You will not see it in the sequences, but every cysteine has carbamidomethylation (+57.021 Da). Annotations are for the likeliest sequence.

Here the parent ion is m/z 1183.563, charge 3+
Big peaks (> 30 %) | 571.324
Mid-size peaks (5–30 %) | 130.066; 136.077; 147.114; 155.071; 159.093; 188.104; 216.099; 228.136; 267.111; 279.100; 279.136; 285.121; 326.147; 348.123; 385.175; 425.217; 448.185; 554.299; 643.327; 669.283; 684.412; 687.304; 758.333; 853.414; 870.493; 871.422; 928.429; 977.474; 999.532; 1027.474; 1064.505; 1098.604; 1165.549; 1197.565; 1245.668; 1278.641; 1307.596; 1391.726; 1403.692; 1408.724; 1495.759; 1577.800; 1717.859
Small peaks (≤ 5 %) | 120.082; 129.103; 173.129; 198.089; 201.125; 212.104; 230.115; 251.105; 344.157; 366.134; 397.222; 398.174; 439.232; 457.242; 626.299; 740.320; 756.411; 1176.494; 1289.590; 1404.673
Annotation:
- 147.114: y1+
- 571.324: y5+
- 684.412: y6+
- 870.493: y7+
- 999.532: y8+
- 1098.604: y9+
- 1245.668: y10+
- 1408.724: y11+
- 1495.759: y12+
- 1027.474: b18++
- 129.103: y1-H2O+
- 457.242: y4-NH3+
- 554.299: y5-NH3+
- 1391.726: y11-NH3+
- 173.129: int. LS-CO
- 188.104: int. QS-CO
- 198.089: int. QS-H2O
- 201.125: int. LS
- 212.104: int. PN
- 216.099: int. QS
- 228.136: int. VQ
- 251.105: int. SY
- 326.147: int. PNN
- 398.174: int. SYF
- 425.217: int. PNNV
- 439.232: int. IPNN
- 120.082: imm(F)
- 136.077: imm(Y)
- 159.093: imm(W)
Likeliest peptide: MSMKEVDEQMLSVQSKN[+0.9840]SSYFVEWIPNNVK [toss-up, 45%] or MSMKEVDEQ[+0.9840]MLSVQSKNSSYFVEWIPNNVK [long shot, 25%] or MSMKEVDEQMLSVQ[+0.9840]SKNSSYFVEWIPNNVK [long shot, 20%]

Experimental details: The sample is from Homo sapiens. Conditions of this sample: strain: Jurkat clone E6-1; material: cells; medium: RPMI-1640 with 10% FBS. Enzyme: trypsin. Instrument of acquisition: Q Exactive. Fragment peaks have been charge-reduced to 1+ wherever their charge could be determined.